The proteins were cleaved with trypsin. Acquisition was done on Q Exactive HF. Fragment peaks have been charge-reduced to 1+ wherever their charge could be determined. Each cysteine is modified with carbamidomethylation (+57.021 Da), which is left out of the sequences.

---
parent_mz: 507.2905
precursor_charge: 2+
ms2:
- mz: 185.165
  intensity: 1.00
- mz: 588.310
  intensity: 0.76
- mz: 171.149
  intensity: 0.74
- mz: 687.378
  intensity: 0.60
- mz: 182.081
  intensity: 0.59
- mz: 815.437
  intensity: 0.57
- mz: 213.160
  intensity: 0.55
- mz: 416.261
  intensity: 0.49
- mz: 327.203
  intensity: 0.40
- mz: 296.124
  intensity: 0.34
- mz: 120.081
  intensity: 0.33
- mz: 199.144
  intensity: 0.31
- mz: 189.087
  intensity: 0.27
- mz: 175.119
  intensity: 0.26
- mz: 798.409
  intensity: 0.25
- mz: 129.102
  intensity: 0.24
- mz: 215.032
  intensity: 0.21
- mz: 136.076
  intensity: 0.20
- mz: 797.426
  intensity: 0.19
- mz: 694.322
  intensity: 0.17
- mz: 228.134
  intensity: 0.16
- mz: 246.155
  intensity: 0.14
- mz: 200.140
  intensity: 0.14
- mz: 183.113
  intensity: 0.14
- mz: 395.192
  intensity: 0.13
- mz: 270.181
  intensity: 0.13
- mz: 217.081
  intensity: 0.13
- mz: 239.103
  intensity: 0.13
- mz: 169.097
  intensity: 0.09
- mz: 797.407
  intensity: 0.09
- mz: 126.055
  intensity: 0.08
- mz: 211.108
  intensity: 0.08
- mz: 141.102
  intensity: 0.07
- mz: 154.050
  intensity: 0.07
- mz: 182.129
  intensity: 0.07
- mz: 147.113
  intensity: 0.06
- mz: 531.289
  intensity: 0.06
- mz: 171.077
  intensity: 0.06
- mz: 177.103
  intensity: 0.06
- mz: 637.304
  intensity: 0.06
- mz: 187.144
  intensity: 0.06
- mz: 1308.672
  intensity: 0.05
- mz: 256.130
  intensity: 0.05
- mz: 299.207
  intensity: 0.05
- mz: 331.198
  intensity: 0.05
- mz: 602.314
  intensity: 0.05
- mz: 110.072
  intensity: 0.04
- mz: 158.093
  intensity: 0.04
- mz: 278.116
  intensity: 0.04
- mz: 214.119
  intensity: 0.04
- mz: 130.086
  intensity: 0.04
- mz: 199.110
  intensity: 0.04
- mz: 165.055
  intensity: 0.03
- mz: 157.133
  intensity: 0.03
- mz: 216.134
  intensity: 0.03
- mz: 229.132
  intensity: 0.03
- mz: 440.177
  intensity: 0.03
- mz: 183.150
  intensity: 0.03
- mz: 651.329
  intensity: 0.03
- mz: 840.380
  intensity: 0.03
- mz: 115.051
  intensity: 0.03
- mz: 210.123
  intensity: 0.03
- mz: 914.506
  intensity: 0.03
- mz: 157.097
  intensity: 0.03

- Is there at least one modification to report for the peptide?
  No.

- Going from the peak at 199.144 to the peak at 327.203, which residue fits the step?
  A difference of 128.059 is observed; it matches glutamine (Q), residue mass 128.059.

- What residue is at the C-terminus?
  Arginine, written R.

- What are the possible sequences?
  VVQVGDGIAR - 99%

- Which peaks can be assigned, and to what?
  129.102: internal-VG-CO; 157.097: internal-VG; 158.093: y1-NH3; 171.149: a2; 175.119: y1; 199.144: b2; 200.140: internal-VQ-CO; 228.134: internal-VQ; 229.132: y2-NH3; 246.155: y2; 299.207: a3; 327.203: b3; 416.261: y4; 531.289: y5; 588.310: y6; 687.378: y7; 797.426: y8-H2O; 798.409: y8-NH3; 815.437: y8; 914.506: y9

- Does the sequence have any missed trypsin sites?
  None present.

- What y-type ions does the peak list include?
  y1, y2, y4, y5, y6, y7, y8 and y9.